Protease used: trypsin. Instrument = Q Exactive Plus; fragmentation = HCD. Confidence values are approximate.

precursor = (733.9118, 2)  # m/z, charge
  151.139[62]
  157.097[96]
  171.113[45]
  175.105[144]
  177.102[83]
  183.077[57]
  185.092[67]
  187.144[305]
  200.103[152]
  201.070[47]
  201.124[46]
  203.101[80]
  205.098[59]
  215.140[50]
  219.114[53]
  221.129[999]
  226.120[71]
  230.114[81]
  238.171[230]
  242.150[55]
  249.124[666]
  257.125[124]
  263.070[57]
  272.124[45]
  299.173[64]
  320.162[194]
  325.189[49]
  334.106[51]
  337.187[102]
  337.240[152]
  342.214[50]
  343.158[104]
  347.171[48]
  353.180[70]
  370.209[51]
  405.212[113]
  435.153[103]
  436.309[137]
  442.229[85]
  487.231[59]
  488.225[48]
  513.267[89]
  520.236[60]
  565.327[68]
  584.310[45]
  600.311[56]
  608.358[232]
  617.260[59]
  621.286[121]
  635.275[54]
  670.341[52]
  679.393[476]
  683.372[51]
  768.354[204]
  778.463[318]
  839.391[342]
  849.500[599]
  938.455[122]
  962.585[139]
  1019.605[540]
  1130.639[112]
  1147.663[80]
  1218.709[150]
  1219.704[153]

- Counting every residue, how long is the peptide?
  It has 15 residues.

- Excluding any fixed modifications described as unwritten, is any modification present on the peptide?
  Yes. To be listed: a SILAC label on K15.

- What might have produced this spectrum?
  TFAQGLAVAGDVVSK[Label:2H(4)]
Conf.: firm

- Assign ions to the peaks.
  - 221.129: a2
- 249.124: b2
- 849.500: y9
- 1019.605: y11
- 679.393: y7
- 778.463: y8
- 608.358: y6
- 238.171: y2
- 320.162: b3
- 1219.704: y13 13C
- 337.240: y3
- 200.103: AQ internal
- 1218.709: y13
- 962.585: y10
- 436.309: y4
- 257.125: AQG internal
- 1130.639: y12-NH3
- 1147.663: y12
- 565.327: y12-H2O^2+
- 299.173: QGL internal
- 151.139: y1
- 487.231: b5-H2O
- 600.311: b6-H2O
- 242.150: GLA internal
- 219.114: FA internal
- 370.209: AQGL internal
- 347.171: FAQ internal
- 272.124: GDV internal
- 171.113: GL internal

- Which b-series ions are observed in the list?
  b2 and b3.